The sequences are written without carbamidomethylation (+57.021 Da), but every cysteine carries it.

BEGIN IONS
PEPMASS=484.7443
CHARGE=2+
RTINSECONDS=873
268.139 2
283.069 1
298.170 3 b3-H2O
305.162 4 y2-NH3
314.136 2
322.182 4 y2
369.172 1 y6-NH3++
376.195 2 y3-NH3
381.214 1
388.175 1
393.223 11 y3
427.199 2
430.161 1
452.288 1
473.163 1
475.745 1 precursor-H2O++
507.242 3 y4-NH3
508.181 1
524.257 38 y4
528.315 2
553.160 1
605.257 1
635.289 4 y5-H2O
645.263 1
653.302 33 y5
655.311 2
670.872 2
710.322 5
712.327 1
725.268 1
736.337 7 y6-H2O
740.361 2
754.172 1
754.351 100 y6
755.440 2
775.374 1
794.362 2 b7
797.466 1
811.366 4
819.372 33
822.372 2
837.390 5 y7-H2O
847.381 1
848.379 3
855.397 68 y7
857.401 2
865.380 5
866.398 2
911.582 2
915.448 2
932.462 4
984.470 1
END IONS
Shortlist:
1. LTTEMAFR - high, 99%
Mods: none
Formula: C42H69N11O13S
Error: -5.8 ppm
Matched intensity: 74%
Backbone bonds with an ion: 7 of 7
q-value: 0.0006
Stretches of unproven order: none

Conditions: Protease: trypsin. Acquisition instrument: timsTOF Pro.